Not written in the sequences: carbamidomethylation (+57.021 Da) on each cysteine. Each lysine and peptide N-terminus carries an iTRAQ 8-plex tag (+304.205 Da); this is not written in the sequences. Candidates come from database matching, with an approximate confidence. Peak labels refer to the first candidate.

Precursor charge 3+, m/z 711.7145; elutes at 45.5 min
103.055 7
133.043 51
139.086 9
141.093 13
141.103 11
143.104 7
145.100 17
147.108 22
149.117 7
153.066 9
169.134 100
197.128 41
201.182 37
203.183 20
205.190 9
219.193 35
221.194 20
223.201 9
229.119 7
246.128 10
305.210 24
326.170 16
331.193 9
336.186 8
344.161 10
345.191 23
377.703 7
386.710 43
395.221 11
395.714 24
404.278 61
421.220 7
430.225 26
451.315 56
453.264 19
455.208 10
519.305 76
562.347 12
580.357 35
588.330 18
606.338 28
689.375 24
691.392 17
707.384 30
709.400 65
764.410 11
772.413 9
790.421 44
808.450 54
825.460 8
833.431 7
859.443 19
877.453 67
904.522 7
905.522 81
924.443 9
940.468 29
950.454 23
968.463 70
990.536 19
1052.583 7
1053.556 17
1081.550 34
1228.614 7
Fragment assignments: 451.315 (y1 +K) | 580.357 (y2 +E) | 709.400 (y3 +E) | 905.522 (y5 +PV) | 453.264 (y5(2+)) | 1052.583 (y6 +F) | 764.410 (y10(2+)) | 404.278 (b1 +V) | 519.305 (b2 +D) | 606.338 (b3 +S) | 707.384 (b4 +T) | 968.463 (b6 +TC) | 1081.550 (b7 +L) | 1228.614 (b8 +F) | 562.347 (y2-H2O) | 691.392 (y3-H2O) | 588.330 (b3-H2O) | 689.375 (b4-H2O) | 790.421 (b5-H2O) | 950.454 (b6-H2O) | 940.468 (a6) | 1053.556 (a7) | 169.134 (internal PV-CO) | 197.128 (internal PV) | 229.119 (internal VE) | 326.170 (internal PVE) | 133.043 (immonium C(cam)) | 305.210 (intact tag)
Rank 1: VDSTTCLFPVEEK, 99%
Mods: only the fixed ones; Monoisotopic mass: 2132.1285 Da; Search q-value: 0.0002; Neutral mass: 2132.122 Da; Residues whose order the peaks leave open: T5-C6, P9-V10

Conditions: The material is from Capra hircus. Recorded for this sample: strain: Anhui white goat; material: ovary; itraq mix: prepubertal and pubertal ovaries. Protease for the digest: trypsin. Run on Q Exactive HF.